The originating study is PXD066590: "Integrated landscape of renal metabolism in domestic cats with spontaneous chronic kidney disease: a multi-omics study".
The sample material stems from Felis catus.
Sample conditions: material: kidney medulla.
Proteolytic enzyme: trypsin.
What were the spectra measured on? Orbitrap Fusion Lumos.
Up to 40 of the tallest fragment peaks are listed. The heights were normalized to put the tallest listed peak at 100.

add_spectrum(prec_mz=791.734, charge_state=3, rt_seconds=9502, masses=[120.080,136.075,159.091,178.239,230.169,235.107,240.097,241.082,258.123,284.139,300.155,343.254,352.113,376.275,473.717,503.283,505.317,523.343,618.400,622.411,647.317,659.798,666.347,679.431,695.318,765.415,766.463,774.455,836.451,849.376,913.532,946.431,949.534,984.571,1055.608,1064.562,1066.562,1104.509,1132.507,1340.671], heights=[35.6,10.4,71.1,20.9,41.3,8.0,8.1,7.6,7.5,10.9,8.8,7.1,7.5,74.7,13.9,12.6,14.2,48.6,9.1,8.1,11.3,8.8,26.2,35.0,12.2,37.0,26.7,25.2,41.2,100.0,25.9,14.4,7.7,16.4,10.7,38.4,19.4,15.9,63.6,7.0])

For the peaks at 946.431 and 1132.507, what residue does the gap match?
Difference 186.076, in line with tryptophan (W) (residue mass 186.079).

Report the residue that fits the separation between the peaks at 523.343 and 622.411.
Measured gap 99.068 versus residue mass 99.068: a match to valine (V).

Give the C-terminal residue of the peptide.
The residue is lysine (K).

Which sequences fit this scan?
* (+229.16)-STNDSDPWWAAFSGVFK(+229.16) (very strong)

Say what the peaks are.
m/z 849.376: b6+
m/z 376.275: y1+
m/z 159.091: imm W
m/z 1132.507: b8+
m/z 523.343: y2+
m/z 230.169: whole tag
m/z 120.080: imm F
m/z 679.431: y4+
m/z 766.463: y5+
m/z 913.532: y6+
m/z 984.571: y7+
m/z 1104.509: a8+
m/z 946.431: b7+
m/z 647.317: b4+
m/z 284.139: int PW
m/z 1055.608: y8+
m/z 622.411: y3+
m/z 235.107: int FS
m/z 258.123: int WA

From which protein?
N-acyl-aliphatic-L-amino acid amidohydrolase (GFUS, A0ABI8A0W7), residues 366 to 382.

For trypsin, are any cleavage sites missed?
The peptide contains none.

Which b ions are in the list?
b4, b6, b7 and b8.